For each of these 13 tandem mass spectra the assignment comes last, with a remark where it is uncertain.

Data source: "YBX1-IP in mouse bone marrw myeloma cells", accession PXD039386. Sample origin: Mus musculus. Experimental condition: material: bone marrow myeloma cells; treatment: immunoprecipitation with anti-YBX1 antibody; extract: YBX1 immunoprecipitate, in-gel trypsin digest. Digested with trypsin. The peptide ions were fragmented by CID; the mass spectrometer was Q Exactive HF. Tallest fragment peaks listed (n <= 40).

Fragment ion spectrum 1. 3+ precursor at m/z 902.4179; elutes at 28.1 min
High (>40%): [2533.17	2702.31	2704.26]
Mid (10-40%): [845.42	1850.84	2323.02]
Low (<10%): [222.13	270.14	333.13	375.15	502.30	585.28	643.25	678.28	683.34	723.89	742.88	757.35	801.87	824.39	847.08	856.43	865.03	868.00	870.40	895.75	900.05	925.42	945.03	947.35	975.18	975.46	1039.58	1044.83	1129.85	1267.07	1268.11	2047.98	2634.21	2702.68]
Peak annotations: 643.25 = y11++; 925.42 = y17++; 2047.98 = y19; 2323.02 = y21; 2533.17 = y23; 1267.07 = y23++; 2634.21 = y24; 757.35 = b7; 856.43 = b8
Best match: ATPLN(deam)C(cam)VVPLGSPLNHGC(cam)GTM(ox)YSSR
Confidence: 0.40
Alternative assignments: something else (0.60)

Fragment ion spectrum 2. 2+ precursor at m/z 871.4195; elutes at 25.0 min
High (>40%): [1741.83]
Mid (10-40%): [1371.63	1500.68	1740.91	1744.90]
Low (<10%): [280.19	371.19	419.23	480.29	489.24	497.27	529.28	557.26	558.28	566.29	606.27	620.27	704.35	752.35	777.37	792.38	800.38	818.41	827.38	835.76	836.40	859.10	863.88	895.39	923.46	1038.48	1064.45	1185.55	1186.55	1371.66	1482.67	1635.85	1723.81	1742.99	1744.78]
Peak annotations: 419.23 = y4; 566.29 = y5; 923.46 = y8; 1038.48 = y9; 1185.55 = y10; 1371.63 = y11; 1500.68 = y12; 800.38 = y13++; 371.19 = b4; 557.26 = b5; 704.35 = b6; 1482.67 = y12-H2O; 827.38 = y14-NH3++; 529.28 = a5; 1186.55 = y10 isotope
Best match: AAVEWFDGK(cam)DFQGSK
Confidence: 0.50
Alternative assignments: AAVEWFDGKD(cam)FQGSK (0.20); something else (0.30)

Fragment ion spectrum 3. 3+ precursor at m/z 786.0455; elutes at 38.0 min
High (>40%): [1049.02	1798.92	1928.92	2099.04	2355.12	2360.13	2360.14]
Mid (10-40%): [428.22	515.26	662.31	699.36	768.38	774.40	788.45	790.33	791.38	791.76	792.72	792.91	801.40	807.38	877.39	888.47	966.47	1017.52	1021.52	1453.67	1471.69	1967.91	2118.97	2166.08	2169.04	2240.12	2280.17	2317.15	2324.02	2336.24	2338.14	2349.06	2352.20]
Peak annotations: 662.31 = y5; 888.47 = y7; 1017.52 = y8; 1471.69 = y12; 792.91 = y13++; 1928.92 = y16; 1021.52 = y17++; 2099.04 = y18; 428.22 = b5; 1453.67 = y12-H2O
Best match: DAAGLESQLQDT(-h2o)QELLQEETR
Confidence: 0.15
Alternative assignments: DAAGLESQLQD(-h2o)TQELLQEETR (0.10); DAAGLES(-h2o)QLQDTQELLQEETR (0.05); something else (0.70)

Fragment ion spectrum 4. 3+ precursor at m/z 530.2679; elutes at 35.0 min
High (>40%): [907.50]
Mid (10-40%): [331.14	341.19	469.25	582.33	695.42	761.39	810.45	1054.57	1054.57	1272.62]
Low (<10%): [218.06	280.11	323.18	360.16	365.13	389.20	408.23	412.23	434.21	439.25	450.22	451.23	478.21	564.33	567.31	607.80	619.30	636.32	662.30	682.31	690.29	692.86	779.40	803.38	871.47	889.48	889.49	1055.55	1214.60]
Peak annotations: 341.19 = y2; 412.23 = y3; 469.25 = y4; 582.33 = y5; 695.42 = y6; 810.45 = y7; 907.50 = y8; 1054.57 = y9; 1214.60 = y10; 607.80 = y10++; 636.32 = y11++; 692.86 = y12++; 682.31 = b6; 889.49 = y8-H2O; 218.06 = internal GC(cam); 331.14 = internal LGC(cam); 360.16 = internal FPD; 365.13 = internal GC(cam)F; 439.25 = internal PDII; 478.21 = internal FLGC(cam); 567.31 = internal PDIIGA
Best match: GFLGC(cam)FPDIIGAH(cam)K
Confidence: 0.70
Alternative assignments: something else (0.30)

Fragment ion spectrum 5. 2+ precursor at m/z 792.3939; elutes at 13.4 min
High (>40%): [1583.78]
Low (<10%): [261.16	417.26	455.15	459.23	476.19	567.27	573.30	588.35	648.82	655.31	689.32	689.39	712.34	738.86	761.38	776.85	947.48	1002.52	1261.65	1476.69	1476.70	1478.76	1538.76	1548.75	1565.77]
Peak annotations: 588.35 = y5; 689.39 = y6; 947.48 = y8; 1261.65 = y11; 1583.78 = p
Best match: (cam)-HQSQVEETATLQR
Confidence: 0.20
Alternative assignments: H(cam)QSQVEETATLQR (0.15); something else (0.65)

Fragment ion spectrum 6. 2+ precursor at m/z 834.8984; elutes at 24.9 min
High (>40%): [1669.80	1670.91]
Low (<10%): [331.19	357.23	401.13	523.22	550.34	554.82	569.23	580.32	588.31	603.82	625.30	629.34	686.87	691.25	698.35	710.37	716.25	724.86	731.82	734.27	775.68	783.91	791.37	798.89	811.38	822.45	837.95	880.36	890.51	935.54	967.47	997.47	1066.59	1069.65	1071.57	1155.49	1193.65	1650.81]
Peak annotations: 580.32 = y4; 822.45 = y6; 935.54 = y7; 698.35 = y11++; 791.37 = y12++; 734.27 = b6; 588.31 = y9-H2O++; 716.25 = b6-H2O
Best match: SWDSEEILEGYK(cam)R
Confidence: 0.35
Alternative assignments: something else (0.65)

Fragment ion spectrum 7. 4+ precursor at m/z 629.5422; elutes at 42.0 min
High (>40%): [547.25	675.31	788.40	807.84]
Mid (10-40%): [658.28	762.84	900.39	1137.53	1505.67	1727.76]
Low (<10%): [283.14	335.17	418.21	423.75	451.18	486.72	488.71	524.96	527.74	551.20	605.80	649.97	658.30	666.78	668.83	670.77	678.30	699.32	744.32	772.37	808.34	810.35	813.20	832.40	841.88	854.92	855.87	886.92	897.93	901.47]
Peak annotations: 418.21 = y3; 547.25 = y4; 675.31 = y5; 788.40 = y6; 901.47 = y7; 762.84 = y12++; 1727.76 = b15; 658.28 = y5-NH3
Best match: DFSALESQLQDTQELLQEENR, carrying a sodium ion in place of a proton (+21.982 Da) at an undetermined site
Confidence: 0.40
Alternative assignments: something else (0.60)

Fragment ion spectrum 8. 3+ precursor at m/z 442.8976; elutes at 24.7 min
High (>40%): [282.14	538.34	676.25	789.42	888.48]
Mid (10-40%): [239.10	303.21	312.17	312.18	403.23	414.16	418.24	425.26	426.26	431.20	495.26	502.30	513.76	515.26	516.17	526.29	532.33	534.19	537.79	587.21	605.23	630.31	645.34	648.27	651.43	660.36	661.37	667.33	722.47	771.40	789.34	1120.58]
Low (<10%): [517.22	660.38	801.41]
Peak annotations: 312.18 = y2; 425.26 = y3; 538.34 = y4; 651.43 = y5; 722.47 = y6; 534.19 = b5; 605.23 = b6; 676.25 = b7; 789.34 = b8; 516.17 = b5-H2O; 587.21 = b6-H2O
Best match: GYS(-h2o)DEAALILHR
Confidence: 0.35
Alternative assignments: GYSD(-h2o)EAALILHR (0.35); GYSDE(-h2o)AALILHR (0.20)

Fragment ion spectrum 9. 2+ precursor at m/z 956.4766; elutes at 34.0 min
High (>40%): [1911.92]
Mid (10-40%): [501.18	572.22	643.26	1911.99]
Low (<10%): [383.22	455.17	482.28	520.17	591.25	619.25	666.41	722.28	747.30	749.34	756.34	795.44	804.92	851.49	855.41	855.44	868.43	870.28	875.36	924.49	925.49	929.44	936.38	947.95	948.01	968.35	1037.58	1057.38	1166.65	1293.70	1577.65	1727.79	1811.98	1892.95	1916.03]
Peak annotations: 383.22 = y3; 482.28 = y4; 666.41 = y6; 795.44 = y7; 924.49 = y8; 1037.58 = y9; 1293.70 = y11; 804.92 = y14++; 520.17 = b4; 619.25 = b5; 747.30 = b6; 875.36 = b7; 591.25 = a5; 947.95 = p-NH3++; 1911.92 = p; 925.49 = y8 isotope
Best match: C(cam)E(me)SEVQQLEEALVHAR
Confidence: 0.85
Alternative assignments: something else (0.15)

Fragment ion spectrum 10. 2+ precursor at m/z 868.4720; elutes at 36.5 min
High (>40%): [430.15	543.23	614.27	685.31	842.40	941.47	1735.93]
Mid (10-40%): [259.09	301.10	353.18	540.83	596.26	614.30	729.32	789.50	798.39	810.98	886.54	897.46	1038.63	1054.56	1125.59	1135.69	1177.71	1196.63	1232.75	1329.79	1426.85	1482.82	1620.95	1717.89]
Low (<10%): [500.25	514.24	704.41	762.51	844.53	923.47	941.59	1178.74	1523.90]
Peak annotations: nothing assigned
Best match: no confident match

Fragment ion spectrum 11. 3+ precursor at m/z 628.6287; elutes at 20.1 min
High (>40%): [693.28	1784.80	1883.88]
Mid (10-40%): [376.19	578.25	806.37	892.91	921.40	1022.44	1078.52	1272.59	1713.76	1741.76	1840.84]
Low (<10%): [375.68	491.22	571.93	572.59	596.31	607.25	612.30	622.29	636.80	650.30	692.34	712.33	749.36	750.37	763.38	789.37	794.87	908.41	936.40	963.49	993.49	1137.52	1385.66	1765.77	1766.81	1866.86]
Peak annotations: 376.19 = y3; 491.22 = y4; 578.25 = y5; 693.28 = y6; 806.37 = y7; 921.40 = y8; 1022.44 = y9; 1272.59 = y11; 636.80 = y11++; 1385.66 = y12; 1713.76 = y16; 571.93 = y16+++; 1784.80 = y17; 892.91 = y17++; 612.30 = b7; 749.36 = b8; 963.49 = b10; 1078.52 = b11; 596.31 = b12++; 1766.81 = y17-H2O; 789.37 = b16-H2O++; 1883.88 = p
Best match: VASGS(-h2o)DLHLTDIDSDSNR
Confidence: 0.30
Alternative assignments: VAS(-h2o)GSDLHLTDIDSDSNR (0.30); VASGSD(-h2o)LHLTDIDSDSNR (0.30)

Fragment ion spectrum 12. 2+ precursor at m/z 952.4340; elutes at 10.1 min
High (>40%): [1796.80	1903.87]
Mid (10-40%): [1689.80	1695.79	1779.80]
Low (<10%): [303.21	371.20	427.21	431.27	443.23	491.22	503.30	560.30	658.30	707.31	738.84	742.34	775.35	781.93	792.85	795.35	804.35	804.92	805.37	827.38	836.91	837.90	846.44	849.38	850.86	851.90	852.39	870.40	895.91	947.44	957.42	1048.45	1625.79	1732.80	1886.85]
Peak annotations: 431.27 = y3; 560.30 = y4; 947.44 = y7; 795.35 = y12++; 851.90 = y13++; 443.23 = b4; 957.42 = b8; 850.86 = b14++; 658.30 = y10-NH3++; 852.39 = y13++ isotope
Best match: NSLQEQQEEEEEARK(cam)
Confidence: 0.10
Alternative assignments: NSLQEQQEEEEE(cam)ARK (0.05); NSLQEQQEEEE(cam)EARK (0.05); NSLQEQQEEE(cam)EEARK (0.05); something else (0.75)

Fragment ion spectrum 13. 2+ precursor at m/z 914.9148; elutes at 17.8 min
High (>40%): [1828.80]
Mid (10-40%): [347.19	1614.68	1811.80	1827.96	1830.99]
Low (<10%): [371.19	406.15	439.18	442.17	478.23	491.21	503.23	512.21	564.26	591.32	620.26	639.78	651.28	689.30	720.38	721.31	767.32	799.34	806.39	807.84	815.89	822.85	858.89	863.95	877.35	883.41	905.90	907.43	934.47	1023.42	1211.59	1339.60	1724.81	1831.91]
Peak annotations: nothing assigned
Best match: unidentified